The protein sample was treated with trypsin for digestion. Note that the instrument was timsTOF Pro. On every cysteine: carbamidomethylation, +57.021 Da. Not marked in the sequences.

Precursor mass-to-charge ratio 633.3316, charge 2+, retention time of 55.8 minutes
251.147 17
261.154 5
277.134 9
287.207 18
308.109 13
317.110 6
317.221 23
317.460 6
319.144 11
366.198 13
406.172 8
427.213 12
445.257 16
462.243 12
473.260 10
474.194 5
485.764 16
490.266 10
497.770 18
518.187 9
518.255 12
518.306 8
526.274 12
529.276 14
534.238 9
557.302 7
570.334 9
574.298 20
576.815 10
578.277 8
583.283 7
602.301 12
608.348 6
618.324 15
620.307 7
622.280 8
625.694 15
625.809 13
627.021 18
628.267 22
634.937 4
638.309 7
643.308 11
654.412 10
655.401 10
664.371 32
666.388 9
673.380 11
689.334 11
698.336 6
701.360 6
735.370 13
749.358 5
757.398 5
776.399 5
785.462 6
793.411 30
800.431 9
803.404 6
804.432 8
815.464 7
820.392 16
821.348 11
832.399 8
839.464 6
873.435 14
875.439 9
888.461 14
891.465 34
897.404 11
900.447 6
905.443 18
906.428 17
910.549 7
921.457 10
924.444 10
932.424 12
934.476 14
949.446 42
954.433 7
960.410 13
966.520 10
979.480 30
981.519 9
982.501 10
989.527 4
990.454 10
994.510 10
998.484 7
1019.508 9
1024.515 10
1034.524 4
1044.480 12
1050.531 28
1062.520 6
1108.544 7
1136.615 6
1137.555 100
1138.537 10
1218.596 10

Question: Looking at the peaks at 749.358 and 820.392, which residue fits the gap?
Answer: The gap is 71.034, which matches alanine (A), residue mass 71.037.

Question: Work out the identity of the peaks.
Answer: y3 at 317.221, y6 at 664.371, y7 at 793.411, y8 at 979.480, y9 at 1050.531, y10 at 1137.555, b5 at 602.301, b6 at 749.358, b7 at 820.392, b8 at 949.446, b9 at 1062.520, b8-NH3 at 932.424, a5 at 574.298, int(AWEF) at 534.238

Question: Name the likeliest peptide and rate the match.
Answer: KSAWEFAELGK
Posterior probability: 99%

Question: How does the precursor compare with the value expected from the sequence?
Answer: Calc. m/z 633.3299, error +2.7 ppm.

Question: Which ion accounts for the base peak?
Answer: That peak, m/z 1137.555, is y10: the last 10 residues (SAWEFAELGK), charge 1+.

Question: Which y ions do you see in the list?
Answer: y3, y6, y7, y8, y9 and y10.